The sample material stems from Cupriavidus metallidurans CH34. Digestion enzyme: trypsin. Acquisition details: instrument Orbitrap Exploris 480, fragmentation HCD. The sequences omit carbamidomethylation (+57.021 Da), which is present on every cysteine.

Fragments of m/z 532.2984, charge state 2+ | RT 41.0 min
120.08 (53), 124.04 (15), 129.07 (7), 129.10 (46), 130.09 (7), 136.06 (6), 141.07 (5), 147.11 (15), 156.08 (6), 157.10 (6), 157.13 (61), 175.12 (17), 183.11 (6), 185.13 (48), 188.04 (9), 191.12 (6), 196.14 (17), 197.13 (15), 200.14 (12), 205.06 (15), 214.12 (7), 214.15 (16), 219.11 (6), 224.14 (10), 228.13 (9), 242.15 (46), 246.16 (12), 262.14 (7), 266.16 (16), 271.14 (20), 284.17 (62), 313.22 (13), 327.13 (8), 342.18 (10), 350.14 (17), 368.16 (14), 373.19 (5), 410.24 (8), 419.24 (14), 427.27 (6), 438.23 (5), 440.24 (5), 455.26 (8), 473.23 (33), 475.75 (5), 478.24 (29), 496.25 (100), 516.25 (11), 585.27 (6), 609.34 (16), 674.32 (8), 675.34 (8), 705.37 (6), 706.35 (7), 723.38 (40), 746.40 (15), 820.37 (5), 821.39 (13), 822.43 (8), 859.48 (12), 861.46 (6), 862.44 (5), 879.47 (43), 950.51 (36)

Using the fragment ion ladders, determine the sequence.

Precursor at m/z 532.2984 and 2+, hence neutral mass 1062.582 Da.

y-ion series, C-terminus onward, starting at 19.018 (water plus a proton):
y1 147.11: +128.09 = K
y2 284.17: +137.06 = H
y4 496.25: +212.08 = a gap (could be D + P, in either order)
y5 609.34: +113.09 = L/I
y6 723.38: +114.04 = N
y ion 879.47: +156.09 = a gap (could be R, or G + V, in either order)
y ion 950.51: +71.04 = A
End of the y ladder to MH+: 113.08 = L/I

b-ion series, N-terminus onward, starting at 1.007 (a proton):
b2 185.13: +184.12 = a gap (could be A + L/I, in either order)
b3 242.15: +57.02 = G
b5 455.26: +213.11 = a gap (could be G + R, or N + V, in either order)

Given the precursor mass, the b ion at 242.15 and the y ion at 723.38 break bonds that are 99.07 apart: V

These steps get as far as LAGVNL{212.08}HK, leaving the gaps open. Each L may be isoleucine.

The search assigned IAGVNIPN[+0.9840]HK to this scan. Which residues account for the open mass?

The gap of 212.08 is PN[+0.9840], calculated 212.080.
Its calculated mass is 1062.582 Da, and the precursor gives 1062.582.

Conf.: secure, 99%
Peaks accounted for:
int AG	129.07
y1-H2O	129.10
y1-NH3	130.09
y1	147.11
int GV	157.10
a2	157.13
b2	185.13
int NI-CO	200.14
int VN	214.12
a3	214.15
b3-H2O	224.14
int NI	228.13
b3	242.15
y2-H2O	266.16
int GVN	271.14
y2	284.17
int AGVN	342.18
int PN[+0.9840]H	350.14
a5	427.27
b5-NH3	438.23
y8^2	440.24
b5	455.26
y9^2	475.75
y4-H2O	478.24
y4	496.25
y5	609.34
y6-NH3	706.35
y6	723.38
y8-NH3	862.44
y8	879.47
y9	950.51